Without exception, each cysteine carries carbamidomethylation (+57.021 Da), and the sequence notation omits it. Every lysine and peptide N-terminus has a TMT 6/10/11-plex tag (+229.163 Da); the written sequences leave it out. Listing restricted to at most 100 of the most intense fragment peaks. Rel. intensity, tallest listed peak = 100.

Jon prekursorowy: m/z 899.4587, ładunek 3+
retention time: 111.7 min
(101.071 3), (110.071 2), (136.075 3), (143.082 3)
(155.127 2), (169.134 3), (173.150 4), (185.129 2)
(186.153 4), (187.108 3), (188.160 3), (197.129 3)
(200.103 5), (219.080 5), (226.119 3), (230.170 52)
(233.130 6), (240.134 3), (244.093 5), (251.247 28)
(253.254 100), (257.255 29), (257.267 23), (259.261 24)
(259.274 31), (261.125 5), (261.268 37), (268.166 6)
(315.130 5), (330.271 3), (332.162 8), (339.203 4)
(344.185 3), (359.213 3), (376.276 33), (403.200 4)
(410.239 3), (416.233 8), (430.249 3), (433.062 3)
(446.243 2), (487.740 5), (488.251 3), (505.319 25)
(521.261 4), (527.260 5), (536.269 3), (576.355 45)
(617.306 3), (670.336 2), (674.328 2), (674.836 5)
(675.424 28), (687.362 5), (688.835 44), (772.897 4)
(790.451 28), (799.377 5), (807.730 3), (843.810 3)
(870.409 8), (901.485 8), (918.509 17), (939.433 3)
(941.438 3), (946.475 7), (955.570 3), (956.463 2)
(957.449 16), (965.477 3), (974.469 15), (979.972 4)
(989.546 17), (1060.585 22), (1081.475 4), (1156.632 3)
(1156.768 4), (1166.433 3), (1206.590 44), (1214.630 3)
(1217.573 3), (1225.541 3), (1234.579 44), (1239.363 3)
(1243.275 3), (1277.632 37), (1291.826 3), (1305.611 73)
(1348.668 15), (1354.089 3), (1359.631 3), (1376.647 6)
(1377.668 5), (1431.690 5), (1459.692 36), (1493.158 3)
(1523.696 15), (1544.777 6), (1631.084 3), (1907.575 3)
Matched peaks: 101.071 (immonium Q), 136.075 (immonium Y), 143.082 (int AA), 185.129 (int LA), 200.103 (int AQ), 219.080 (int AM(ox)), 230.170 (cleaved tag), 233.130 (int PY-CO), 244.093 (int QD), 261.125 (int PY), 315.130 (int AQD), 332.162 (int PYA), 344.185 (b4^2+), 376.276 (y1), 403.200 (int PYAA), 416.233 (b2), 487.740 (b7^2+), 505.319 (y2), 527.260 (b8-H2O^2+), 536.269 (b8^2+), 576.355 (y3), 670.336 (b4-NH3), 675.424 (y4), 687.362 (b4), 688.835 (b11^2+), 790.451 (y5), 799.377 (b5-NH3), 870.409 (b6-NH3), 901.485 (y6-NH3), 918.509 (y6), 946.475 (a7), 956.463 (b7-H2O), 957.449 (b7-NH3), 974.469 (b7), 989.546 (y7), 1060.585 (y8), 1156.632 (y9-NH3), 1206.590 (a9), 1217.573 (b9-NH3), 1234.579 (b9), 1359.631 (b11-NH3), 1459.692 (b12-CH4SO), 1523.696 (b12)
What it could be:
1) ADRDEASPYAAM(ox)LAAQDVAEK [0.99]
Mods: oxidation on M12
Explained intensity: 52%
Backbone bonds with an ion: 15 of 20
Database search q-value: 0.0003
Taxon: Mytilus galloprovincialis
Precursor neutral mass: 2695.354 Da

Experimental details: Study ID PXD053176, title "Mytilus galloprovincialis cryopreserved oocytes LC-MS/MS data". Sampled organism(s): Mytilus galloprovincialis. Conditions of this sample: material: oocytes; multiplexed conditions: seawater control, DMSO 1.5 M, ethylene glycol 1.5 M, each cryoprotectant with flash freezing or monitored slow freezing; fraction: 3. The digesting enzyme was trypsin. The instrument used was LTQ Orbitrap Elite.